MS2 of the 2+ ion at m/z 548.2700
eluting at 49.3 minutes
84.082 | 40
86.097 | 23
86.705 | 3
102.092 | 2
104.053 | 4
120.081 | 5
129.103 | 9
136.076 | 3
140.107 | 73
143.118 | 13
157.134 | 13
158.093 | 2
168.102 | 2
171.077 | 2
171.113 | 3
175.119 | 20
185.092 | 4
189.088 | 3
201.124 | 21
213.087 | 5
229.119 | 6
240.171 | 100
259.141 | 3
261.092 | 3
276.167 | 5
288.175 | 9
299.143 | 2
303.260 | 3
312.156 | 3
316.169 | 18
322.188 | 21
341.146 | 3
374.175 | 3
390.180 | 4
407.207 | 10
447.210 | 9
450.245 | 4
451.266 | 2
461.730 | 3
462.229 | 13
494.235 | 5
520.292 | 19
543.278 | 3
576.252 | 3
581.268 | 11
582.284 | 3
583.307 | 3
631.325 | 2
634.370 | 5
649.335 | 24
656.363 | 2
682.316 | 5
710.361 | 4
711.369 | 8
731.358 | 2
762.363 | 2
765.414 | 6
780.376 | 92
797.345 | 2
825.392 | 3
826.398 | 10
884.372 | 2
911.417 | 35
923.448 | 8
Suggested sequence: K(+56.03)MMEIMTR [80%]; or (+56.03)-KMMEIMTR [10%]
Localization is not certain.
Protein: Small ribosomal subunit protein eS1 (RPS3A, P61247)
Protein's organism: Homo sapiens
Assignments (best match):
86.097,imm L/I
104.053,imm M
157.134,a1
158.093,y1-NH3
175.119,y1
259.141,y2-NH3
261.092,int. ME
276.167,y2
288.175,a2
299.143,b2-NH3
316.169,b2
374.175,int. MEI
390.180,y3-NH3
407.207,y3
447.210,b3
520.292,y4
576.252,b4
631.325,y5-H2O
649.335,y5
762.363,y6-H2O
780.376,y6
911.417,y7

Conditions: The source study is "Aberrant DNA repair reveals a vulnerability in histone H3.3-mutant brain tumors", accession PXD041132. Species: Homo sapiens. Recorded for this sample: strain: U2OS; material: cells (histone gel bands from total extract). The proteins underwent trypsin digestion. MS instrument: Q Exactive HF | fragmentation: HCD.